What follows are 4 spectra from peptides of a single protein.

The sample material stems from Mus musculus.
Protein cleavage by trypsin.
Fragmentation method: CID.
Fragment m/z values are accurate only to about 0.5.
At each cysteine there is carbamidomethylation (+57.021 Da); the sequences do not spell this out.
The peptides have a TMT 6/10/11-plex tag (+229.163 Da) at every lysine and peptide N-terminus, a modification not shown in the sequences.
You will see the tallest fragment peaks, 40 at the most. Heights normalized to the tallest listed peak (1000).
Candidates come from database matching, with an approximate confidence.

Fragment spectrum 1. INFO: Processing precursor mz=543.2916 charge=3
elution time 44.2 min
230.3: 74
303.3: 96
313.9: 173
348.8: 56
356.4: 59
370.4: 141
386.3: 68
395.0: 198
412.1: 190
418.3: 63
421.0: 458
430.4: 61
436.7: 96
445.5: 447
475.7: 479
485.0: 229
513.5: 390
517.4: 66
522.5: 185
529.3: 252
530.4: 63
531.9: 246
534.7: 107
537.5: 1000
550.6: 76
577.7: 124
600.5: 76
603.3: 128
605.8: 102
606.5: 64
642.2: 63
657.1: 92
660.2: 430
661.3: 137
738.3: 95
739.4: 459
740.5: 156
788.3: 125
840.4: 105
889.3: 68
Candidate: EVAPITQGQGDQR
Reliability: very strong, 99%
Next best: -
Peak labels:
230.3: 74 = ?
303.3: 96 = ?
313.9: 173 = ?
348.8: 56 = ?
356.4: 59 = ?
370.4: 141 = b5^2+
386.3: 68 = ?
395.0: 198 = y7^2+
412.1: 190 = ?
418.3: 63 = y3
421.0: 458 = b6^2+
430.4: 61 = a2
436.7: 96 = ?
445.5: 447 = y8^2+
475.7: 479 = b7-18^2+
485.0: 229 = b7^2+
513.5: 390 = b8^2+
517.4: 66 = ?
522.5: 185 = ?
529.3: 252 = b3
530.4: 63 = b3 M+1
531.9: 246 = ?
534.7: 107 = ?
537.5: 1000 = prec-18^3+
550.6: 76 = y10^2+
577.7: 124 = ?
600.5: 76 = ?
603.3: 128 = y5
605.8: 102 = b10^2+
606.5: 64 = ?
642.2: 63 = y6-18
657.1: 92 = ?
660.2: 430 = y6
661.3: 137 = y6 M+1
738.3: 95 = ?
739.4: 459 = b5
740.5: 156 = b5 M+1
788.3: 125 = y7
840.4: 105 = b6
889.3: 68 = y8

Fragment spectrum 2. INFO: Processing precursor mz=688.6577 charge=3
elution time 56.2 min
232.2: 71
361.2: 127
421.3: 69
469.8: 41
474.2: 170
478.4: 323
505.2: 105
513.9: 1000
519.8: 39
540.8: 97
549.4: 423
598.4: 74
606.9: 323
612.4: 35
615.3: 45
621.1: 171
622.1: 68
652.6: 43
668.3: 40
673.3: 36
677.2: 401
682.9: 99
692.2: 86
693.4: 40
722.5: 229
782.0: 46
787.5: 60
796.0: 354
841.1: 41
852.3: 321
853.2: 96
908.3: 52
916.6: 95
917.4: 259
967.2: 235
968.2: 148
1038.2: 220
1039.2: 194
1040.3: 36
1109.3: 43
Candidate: HVCTNNAADCAFLEGR
Reliability: very strong, 99%
Next best: -
Peak labels:
232.2: 71 = y2
361.2: 127 = y3
421.3: 69 = b5^2+
469.8: 41 = ?
474.2: 170 = y4
478.4: 323 = b6^2+
505.2: 105 = ?
513.9: 1000 = b7^2+
519.8: 39 = y9^2+
540.8: 97 = ?
549.4: 423 = b8^2+
598.4: 74 = ?
606.9: 323 = b9^2+
612.4: 35 = y11^2+
615.3: 45 = ?
621.1: 171 = y5
622.1: 68 = y5 M+1
652.6: 43 = ?
668.3: 40 = ?
673.3: 36 = ?
677.2: 401 = ?
682.9: 99 = prec-18^3+
692.2: 86 = y6
693.4: 40 = y6 M+1
722.5: 229 = b11^2+
782.0: 46 = ?
787.5: 60 = ?
796.0: 354 = b12^2+
841.1: 41 = ?
852.3: 321 = y7
853.2: 96 = y7 M+1
908.3: 52 = ?
916.6: 95 = ?
917.4: 259 = b14^2+
967.2: 235 = y8
968.2: 148 = y8 M+1
1038.2: 220 = y9
1039.2: 194 = ?
1040.3: 36 = ?
1109.3: 43 = y10

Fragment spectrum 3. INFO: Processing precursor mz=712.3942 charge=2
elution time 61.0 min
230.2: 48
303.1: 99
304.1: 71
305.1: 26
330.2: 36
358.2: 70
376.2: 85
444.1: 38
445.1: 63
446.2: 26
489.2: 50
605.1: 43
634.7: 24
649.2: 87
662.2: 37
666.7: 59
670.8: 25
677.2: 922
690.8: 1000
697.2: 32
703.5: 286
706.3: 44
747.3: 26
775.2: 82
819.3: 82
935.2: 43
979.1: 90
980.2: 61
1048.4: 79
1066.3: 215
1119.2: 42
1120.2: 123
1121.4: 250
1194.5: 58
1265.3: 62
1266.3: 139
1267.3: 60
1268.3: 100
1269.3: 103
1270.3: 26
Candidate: QSCGLCLK
Reliability: very strong, 99%
Next best: -
Peak labels:
230.2: 48 = ?
303.1: 99 = ?
304.1: 71 = ?
305.1: 26 = ?
330.2: 36 = a1
358.2: 70 = ?
376.2: 85 = y1
444.1: 38 = ?
445.1: 63 = b2
446.2: 26 = b2 M+1
489.2: 50 = y2
605.1: 43 = b3
634.7: 24 = ?
649.2: 87 = y3
662.2: 37 = b4
666.7: 59 = ?
670.8: 25 = ?
677.2: 922 = ?
690.8: 1000 = ?
697.2: 32 = ?
703.5: 286 = prec-18^2+
706.3: 44 = ?
747.3: 26 = a5
775.2: 82 = b5
819.3: 82 = y5
935.2: 43 = b6
979.1: 90 = y6
980.2: 61 = y6 M+1
1048.4: 79 = ?
1066.3: 215 = y7
1119.2: 42 = ?
1120.2: 123 = ?
1121.4: 250 = ?
1194.5: 58 = ?
1265.3: 62 = ?
1266.3: 139 = ?
1267.3: 60 = ?
1268.3: 100 = ?
1269.3: 103 = ?
1270.3: 26 = ?

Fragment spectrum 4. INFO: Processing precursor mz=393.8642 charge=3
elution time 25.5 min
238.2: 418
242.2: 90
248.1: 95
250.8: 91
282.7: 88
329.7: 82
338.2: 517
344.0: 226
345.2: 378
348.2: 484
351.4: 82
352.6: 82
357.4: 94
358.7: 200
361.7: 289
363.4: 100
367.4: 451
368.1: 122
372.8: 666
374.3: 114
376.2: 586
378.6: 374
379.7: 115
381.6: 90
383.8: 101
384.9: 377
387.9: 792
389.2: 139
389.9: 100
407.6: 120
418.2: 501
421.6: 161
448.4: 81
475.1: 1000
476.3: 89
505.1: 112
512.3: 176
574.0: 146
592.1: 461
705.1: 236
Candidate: DCSLHYR
Reliability: very strong, 98%
Next best: -
Peak labels:
238.2: 418 = y3^2+
242.2: 90 = ?
248.1: 95 = ?
250.8: 91 = ?
282.7: 88 = ?
329.7: 82 = ?
338.2: 517 = y5^2+ or y2
344.0: 226 = ?
345.2: 378 = b1
348.2: 484 = ?
351.4: 82 = ?
352.6: 82 = ?
357.4: 94 = ?
358.7: 200 = ?
361.7: 289 = ?
363.4: 100 = ?
367.4: 451 = ?
368.1: 122 = ?
372.8: 666 = ?
374.3: 114 = ?
376.2: 586 = ?
378.6: 374 = ?
379.7: 115 = ?
381.6: 90 = ?
383.8: 101 = ?
384.9: 377 = ?
387.9: 792 = prec-18^3+
389.2: 139 = ?
389.9: 100 = ?
407.6: 120 = ?
418.2: 501 = y6^2+
421.6: 161 = b5^2+
448.4: 81 = ?
475.1: 1000 = y3
476.3: 89 = y3 M+1
505.1: 112 = b2
512.3: 176 = ?
574.0: 146 = ?
592.1: 461 = b3
705.1: 236 = b4

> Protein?
Plexin-A1 (Plxna1, P70206).